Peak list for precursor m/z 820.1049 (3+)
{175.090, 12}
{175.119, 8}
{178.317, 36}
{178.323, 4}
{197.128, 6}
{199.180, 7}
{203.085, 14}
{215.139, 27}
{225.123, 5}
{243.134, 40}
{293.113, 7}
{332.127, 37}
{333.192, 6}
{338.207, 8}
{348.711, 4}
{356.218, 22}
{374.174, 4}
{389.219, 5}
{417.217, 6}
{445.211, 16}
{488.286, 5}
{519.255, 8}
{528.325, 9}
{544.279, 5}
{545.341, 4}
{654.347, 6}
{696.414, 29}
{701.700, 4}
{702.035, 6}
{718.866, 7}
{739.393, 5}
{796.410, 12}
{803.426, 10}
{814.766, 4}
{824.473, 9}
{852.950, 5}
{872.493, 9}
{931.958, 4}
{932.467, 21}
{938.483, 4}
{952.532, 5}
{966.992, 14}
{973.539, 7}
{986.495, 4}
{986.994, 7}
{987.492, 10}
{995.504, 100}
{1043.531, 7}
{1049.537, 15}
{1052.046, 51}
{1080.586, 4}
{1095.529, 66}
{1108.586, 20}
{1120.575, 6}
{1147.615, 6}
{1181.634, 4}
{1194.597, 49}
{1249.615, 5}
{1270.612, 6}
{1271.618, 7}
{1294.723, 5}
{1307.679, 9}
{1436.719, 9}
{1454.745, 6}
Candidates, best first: {"ELLLGGGNIHC(cam)LTQQQPAPQRK": "high, 99%"}
Precursor mass error: +0.7 ppm
Share of listed intensity explained: 50%
Bond coverage: 15 of 21
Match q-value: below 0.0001
Neutral mass: 2457.293 Da
Stretches of unproven order: E1-L2, G7-N8, P17-A18, P19-K22
Fragment annotation:
| m/z | ion |
|---|---|
| 528.33 | y4+ |
| 696.41 | y6+ +PA |
| 348.71 | y6++ |
| 824.47 | y7+ +Q |
| 952.53 | y8+ +Q |
| 1080.59 | y9+ +Q |
| 1181.63 | y10+ +T |
| 1294.72 | y11+ +L |
| 1454.75 | y12+ +C(cam) |
| 796.41 | y13++ +H |
| 852.95 | y14++ +I |
| 938.48 | y16++ +GN |
| 966.99 | y17++ +G |
| 995.50 | y18++ +G |
| 1052.05 | y19++ +L |
| 701.70 | y19+++ |
| 1108.59 | y20++ +L |
| 739.39 | y20+++ |
| 243.13 | b2+ +EL |
| 356.22 | b3+ +L |
| 986.50 | y18-H2O++ |
| 986.99 | y18-NH3++ |
| 1043.53 | y19-NH3++ |
| 225.12 | b2-H2O+ |
| 338.21 | b3-H2O+ |
| 215.14 | a2+ |
| 702.04 | y19+++ iso1 |
| 987.49 | y18-NH3++ iso1 |

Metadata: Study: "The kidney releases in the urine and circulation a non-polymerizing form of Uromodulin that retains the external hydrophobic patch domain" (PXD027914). Sample conditions: organism: Homo sapiens; method: Orbitrap Fusion Lumos, trypsin digest, EThcD. Peptides were produced with trypsin as the protease. Fragment ions were generated by HCD.